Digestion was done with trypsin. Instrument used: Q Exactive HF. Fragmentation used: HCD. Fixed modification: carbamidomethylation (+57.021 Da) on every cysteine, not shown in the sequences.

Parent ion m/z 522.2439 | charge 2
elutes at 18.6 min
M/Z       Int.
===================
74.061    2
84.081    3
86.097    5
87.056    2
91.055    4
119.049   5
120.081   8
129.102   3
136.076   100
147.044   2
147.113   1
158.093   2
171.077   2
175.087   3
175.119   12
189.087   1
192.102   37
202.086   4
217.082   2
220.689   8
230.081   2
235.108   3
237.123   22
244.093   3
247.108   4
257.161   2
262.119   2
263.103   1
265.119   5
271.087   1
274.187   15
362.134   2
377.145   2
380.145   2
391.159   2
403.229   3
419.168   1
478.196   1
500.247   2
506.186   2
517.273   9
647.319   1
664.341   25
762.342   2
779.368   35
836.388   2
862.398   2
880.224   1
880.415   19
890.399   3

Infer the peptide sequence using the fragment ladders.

Precursor: m/z 522.2439; charge: 2+; neutral mass: 1042.473 Da.

Reading from the C-terminal end, the y series starts at water plus a proton (19.018):
y1 175.119: +156.101 = R
y2 274.187: +99.068 = V
y3 403.229: +129.042 = E
y4 517.273: +114.044 = N
y5 664.341: +147.068 = F
y6 779.368: +115.027 = D
y7 880.415: +101.047 = T
Beyond the last y ion, up to the whole peptide (MH+): 163.07 = Y

b ladder (N-terminus first), start = proton (1.007):
b2 265.119: +264.112 = a gap that may be T + Y (this step gives no order)
b3 380.145: +115.026 = D

Result: YTDFNEVR, 1042.472 Da (calculated).

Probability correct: 99%
Peaks accounted for:
y1 +R: 175.119
y2 +V: 274.187
y3 +E: 403.229
y4 +N: 517.273
y5 +F: 664.341
y6 +D: 779.368
y7 +T: 880.415
b2 +YT: 265.119
b3 +D: 380.145
y1-NH3: 158.093
y2-NH3: 257.161
y4-NH3: 500.247
y5-NH3: 647.319
y6-NH3: 762.342
y7-H2O: 862.398
b2-H2O: 247.108
b3-H2O: 362.134
a2: 237.123
int. TD-CO: 189.087
int. TD: 217.082
int. DF-CO: 235.108
int. NE: 244.093
int. FN: 262.119
int. DF: 263.103
int. DFN: 377.145
int. FNE: 391.159
int. TDFN: 478.196
int. DFNE: 506.186
immonium T: 74.061
immonium N: 87.056
immonium F: 120.081
immonium Y: 136.076